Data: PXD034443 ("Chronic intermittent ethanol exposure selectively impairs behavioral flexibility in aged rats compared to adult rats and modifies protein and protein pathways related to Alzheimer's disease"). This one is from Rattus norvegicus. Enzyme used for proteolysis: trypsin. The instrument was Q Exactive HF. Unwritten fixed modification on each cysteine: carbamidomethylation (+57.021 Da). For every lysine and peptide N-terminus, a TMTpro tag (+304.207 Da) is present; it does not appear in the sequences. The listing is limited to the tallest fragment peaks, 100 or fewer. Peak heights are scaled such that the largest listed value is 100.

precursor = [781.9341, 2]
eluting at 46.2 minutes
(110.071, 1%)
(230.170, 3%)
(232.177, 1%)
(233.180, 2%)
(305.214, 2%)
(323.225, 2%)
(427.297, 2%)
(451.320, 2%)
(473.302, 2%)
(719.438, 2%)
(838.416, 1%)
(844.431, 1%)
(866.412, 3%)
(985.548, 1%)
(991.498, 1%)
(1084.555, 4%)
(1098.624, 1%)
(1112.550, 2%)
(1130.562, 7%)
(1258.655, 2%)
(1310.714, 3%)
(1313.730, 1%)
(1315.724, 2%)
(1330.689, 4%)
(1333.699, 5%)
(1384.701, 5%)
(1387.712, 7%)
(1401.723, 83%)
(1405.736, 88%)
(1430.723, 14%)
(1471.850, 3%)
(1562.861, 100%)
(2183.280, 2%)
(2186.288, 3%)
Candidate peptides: no confident match
Neutral mass: 1561.854 Da